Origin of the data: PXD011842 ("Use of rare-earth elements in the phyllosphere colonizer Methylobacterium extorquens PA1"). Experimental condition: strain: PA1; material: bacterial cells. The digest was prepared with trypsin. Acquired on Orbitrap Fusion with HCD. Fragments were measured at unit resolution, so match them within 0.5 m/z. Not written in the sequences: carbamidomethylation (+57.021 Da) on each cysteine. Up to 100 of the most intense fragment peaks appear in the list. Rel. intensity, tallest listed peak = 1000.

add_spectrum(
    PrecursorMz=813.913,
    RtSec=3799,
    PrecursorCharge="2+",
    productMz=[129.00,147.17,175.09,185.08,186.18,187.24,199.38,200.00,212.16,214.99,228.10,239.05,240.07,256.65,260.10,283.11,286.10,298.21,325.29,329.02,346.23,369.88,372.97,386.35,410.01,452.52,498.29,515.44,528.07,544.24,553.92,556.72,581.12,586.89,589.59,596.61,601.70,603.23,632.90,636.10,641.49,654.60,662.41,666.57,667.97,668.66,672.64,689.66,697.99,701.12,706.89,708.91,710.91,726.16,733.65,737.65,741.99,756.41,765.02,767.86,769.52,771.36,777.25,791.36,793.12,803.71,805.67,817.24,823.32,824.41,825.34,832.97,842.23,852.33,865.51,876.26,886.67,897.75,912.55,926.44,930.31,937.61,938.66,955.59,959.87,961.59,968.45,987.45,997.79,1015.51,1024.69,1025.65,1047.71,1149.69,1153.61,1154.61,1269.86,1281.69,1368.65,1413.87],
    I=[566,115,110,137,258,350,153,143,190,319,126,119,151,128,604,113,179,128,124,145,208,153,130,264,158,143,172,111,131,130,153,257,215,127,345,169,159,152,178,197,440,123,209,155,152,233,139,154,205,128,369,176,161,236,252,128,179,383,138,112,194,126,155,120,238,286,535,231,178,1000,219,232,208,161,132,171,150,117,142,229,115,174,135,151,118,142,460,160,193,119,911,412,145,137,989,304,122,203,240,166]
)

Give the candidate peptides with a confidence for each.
{"DVMKESISAAASYVR": 0.99}

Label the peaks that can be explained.
824.41 [y8+]; 1153.61 [y11+]; 1024.69 [y10+]; 641.49 [y12++]; 1025.65 [y10+ isotope]; 756.41 [y14++]; 706.89 [y13++]; 187.24 [a2+]; 214.99 [b2+]; 1154.61 [y11+ isotope]; 825.34 [y8+ isotope]; 662.41 [a6+]; 346.23 [b3+]; 1281.69 [y12+]; 937.61 [y9+]; 666.57 [y6+]; 603.23 [b5+]; 961.59 [b9+]; 1015.51 [b10-NH3+]; 175.09 [y1+]

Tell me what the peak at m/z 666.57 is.
The m/z 666.57 peak is y6+, meaning the last 6 residues (AASYVR), charge 1+.

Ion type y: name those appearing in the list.
y1, y6, y8, y9, y10, y11, y12, y13 and y14.